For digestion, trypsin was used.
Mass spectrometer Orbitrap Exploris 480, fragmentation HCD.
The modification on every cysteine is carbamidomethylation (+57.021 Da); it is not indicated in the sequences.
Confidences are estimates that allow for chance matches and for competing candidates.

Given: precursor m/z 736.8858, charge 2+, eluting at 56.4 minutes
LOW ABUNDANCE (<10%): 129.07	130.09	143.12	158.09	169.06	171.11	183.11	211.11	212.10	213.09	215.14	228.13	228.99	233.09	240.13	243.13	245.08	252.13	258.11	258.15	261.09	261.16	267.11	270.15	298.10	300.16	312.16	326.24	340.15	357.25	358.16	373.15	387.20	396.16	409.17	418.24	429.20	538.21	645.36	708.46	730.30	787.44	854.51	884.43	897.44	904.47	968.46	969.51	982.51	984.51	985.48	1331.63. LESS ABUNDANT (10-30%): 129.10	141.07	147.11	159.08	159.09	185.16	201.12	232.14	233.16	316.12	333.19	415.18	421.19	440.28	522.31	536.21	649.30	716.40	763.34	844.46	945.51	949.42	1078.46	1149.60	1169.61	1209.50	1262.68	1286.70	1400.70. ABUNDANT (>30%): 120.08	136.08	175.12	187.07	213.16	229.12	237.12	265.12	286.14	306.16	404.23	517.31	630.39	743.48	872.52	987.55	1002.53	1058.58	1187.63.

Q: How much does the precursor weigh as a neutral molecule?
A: In daltons, 1471.757, from (m/z − 1.00728) × 2.

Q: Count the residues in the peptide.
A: Residues: 14.

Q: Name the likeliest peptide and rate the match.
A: GEVEADEILLATGR
Assignment confidence: high
Other possibilities: n/a

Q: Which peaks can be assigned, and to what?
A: 175.12 [y1], 232.14 [y2], 333.19 [y3], 404.23 [y4], 517.31 [y5], 630.39 [y6], 743.48 [y7], 872.52 [y8], 987.55 [y9], 1058.58 [y10], 1187.63 [y11], 1286.70 [y12], 187.07 [b2], 286.14 [b3], 415.18 [b4], 730.30 [b7], 158.09 [y1-NH3], 387.20 [y4-NH3], 854.51 [y8-H2O], 1169.61 [y11-H2O], 169.06 [b2-H2O], 159.08 [a2], 258.15 [a3], 201.12 [int(EV-CO)], 211.11 [int(EV-H2O)], 215.14 [int(EI-CO)], 229.12 [int(EV)], 243.13 [int(EI)], 245.08 [int(DE)], 298.10 [int(EAD-H2O)], 300.16 [int(VEA)], 316.12 [int(EAD)], 340.15 [int(EVE-H2O)], 358.16 [int(EVE)], 429.20 [int(EVEA)]
Further peaks fit a co-eluting peptide: TYMEWNIDDMR [z=2] - 265.12 [b2], 306.16 [y2], 396.16 [b3], 421.19 [y3], 536.21 [y4], 649.30 [y5], 763.34 [y6], 949.42 [y7], 1078.46 [y8], 1209.50 [y9]